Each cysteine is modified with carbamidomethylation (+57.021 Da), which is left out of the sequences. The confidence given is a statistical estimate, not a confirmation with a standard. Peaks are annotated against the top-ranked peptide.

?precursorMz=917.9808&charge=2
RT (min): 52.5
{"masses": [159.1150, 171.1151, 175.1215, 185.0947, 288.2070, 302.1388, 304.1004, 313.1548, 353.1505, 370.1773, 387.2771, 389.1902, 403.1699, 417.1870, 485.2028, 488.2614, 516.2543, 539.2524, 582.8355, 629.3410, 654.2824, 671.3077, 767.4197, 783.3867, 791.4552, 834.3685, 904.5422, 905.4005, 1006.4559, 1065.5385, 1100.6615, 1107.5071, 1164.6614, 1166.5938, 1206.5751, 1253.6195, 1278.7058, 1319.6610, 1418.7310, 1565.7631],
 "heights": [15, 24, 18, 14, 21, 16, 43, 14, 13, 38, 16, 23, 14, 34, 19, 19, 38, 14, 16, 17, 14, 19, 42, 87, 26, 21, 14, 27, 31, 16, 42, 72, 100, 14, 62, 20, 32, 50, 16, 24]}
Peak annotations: 175.12 y1 +R, 288.21 y2 +L, 387.28 y3 +V, 791.46 y7, 904.54 y8 +L, 1164.66 y10 +PY, 582.84 y10 2+, 1278.71 y11 +N, 767.42 y14 2+ +PSA, 302.14 b3 +SVD, 671.31 b7, 1100.66 y10-CH4SO, 539.25 b6-H2O, 654.28 b7-NH3, 159.12 a2, 370.18 int(PSAN)
Putative peptide: SVDPSANPYLSM[+15.9949]AVVLR, probable, 90%
Mods: oxidation on M12; Chemical formula: C80H131N21O26S; Calculated mass: 1833.9295 Da; Mass error: +9.6 ppm; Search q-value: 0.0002; Source protein: Glutamine synthetase (glnA, A0A1D2LWE1); Protein positions: 335-351; Taxon: Brochothrix thermosphacta; Observed mass: 1833.947 Da; Order not fixed by the main ion series: S1-D3, P4-A6, P8-Y9, S11-V14
Apparently also in the isolation window: GMDIVIVTTANTDEEAR (2+), giving 304.10 b3, 417.19 b4, 516.25 b5, 629.34 b6, 834.37 y7, 1006.46 y9, 1107.51 y10, 1206.58 y11, 1319.66 y12, 1418.73 y13

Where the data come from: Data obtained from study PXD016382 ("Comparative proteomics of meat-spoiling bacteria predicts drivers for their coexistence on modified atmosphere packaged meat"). Sample conditions: material: bacterial cells; medium: meat simulation medium; time: exponential growth phase. The sample was digested using trypsin. Acquisition: HCD on Q Exactive HF-X.